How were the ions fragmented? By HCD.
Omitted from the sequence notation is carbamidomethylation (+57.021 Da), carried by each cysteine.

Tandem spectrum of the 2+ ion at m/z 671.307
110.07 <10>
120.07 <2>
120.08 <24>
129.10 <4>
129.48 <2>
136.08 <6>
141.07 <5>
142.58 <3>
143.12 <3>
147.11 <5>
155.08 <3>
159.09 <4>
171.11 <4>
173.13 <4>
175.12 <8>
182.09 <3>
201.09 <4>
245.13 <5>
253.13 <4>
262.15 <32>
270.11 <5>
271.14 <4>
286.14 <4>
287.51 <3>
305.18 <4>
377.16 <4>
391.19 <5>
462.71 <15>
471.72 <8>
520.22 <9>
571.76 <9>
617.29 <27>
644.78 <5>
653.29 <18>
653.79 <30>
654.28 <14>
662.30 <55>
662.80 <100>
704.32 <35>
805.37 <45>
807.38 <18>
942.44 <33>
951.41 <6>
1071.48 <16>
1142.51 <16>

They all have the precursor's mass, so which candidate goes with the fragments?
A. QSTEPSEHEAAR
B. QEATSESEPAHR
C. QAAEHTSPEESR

(C)
The matched b and y ions number 1 for A, 1 for B and 13 for C.

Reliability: 99%
Interpreted peaks:
110.07 → H immonium
175.12 → y1
182.09 → b2-H2O
201.09 → internal-AE
245.13 → y2-NH3
253.13 → b3-H2O
262.15 → y2
271.14 → b3
286.14 → internal-TSP
391.19 → y3
462.71 → y8-H2O^2
471.72 → y8^2
520.22 → b5-NH3
571.76 → y10^2
617.29 → y5
662.30 → prec-H2O^2
662.80 → prec-NH3^2
704.32 → y6
805.37 → y7
942.44 → y8
951.41 → b9
1071.48 → y9
1142.51 → y10